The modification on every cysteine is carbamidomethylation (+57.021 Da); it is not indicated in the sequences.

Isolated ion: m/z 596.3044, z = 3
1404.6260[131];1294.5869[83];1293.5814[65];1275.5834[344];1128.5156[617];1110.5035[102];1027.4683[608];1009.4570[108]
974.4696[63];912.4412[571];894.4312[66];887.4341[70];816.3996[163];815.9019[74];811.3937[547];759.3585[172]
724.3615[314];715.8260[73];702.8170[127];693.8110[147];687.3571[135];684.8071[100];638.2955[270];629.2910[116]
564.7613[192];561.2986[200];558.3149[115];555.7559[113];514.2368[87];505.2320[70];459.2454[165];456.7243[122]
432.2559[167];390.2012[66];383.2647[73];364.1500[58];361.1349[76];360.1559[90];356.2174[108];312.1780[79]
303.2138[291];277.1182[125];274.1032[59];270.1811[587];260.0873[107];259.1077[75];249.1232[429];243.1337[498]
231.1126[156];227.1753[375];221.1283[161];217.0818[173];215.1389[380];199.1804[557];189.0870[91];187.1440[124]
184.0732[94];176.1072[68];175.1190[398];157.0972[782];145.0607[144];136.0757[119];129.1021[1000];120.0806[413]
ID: [Carbamyl]-LLLEFTDTSYEEKR
Estimated confidence: confident, 99%
PTMs: carbamylation on the N-terminus
Monoisotopic mass: 1785.8785 Da
Error: +7.2 ppm
Explained intensity: 87%
Source protein: Glutathione S-transferase Mu 3 (GSTM3, P21266)
Position in protein: 23-36
Organism: Homo sapiens
Precursor neutral mass: 1785.891 Da
Peak annotations:
- a1, 129.10
- b1, 157.10
- y9, 1128.52
- y8, 1027.47
- b2, 270.18
- y7, 912.44
- int LL-CO, 199.18
- y6, 811.39
- int LE, 243.13
- int FT, 249.12
- imm F, 120.08
- y1, 175.12
- int LE-CO, 215.14
- int LL, 227.18
- y10, 1275.58
- y5, 724.36
- y2, 303.21
- y10^2, 638.30
- y4, 561.30
- y9^2, 564.76
- int TD, 217.08
- y12^2, 759.36
- y3, 432.26
- int FT-CO, 221.13
- int FT-H2O, 231.11
- y11-H2O^2, 693.81
- y11, 1404.63
- y11^2, 702.82
- int EF, 277.12
- y7^2, 456.72
- imm Y, 136.08
- y10-H2O^2, 629.29
- y9-H2O^2, 555.76
- int LLE, 356.22
- y8-H2O, 1009.46
- y9-H2O, 1110.50
- int TS, 189.09
- y8^2, 514.24
- int EF-H2O, 259.11
- y13^2, 815.90
- b3, 383.26
- y8-H2O^2, 505.23
- int LEF, 390.20
- y7-H2O, 894.43
- int FTD, 364.15

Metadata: Source organism: Homo sapiens. Sample details: clinical group: histologically normal; time: fetal; material: testis; extract: basic reversed-phase peptide fractionation; method: basic reversed-phase fractionation, LTQ Orbitrap Elite; fraction: 11. Peptides were produced with trypsin as the protease. The technique used to fragment the peptides was HCD.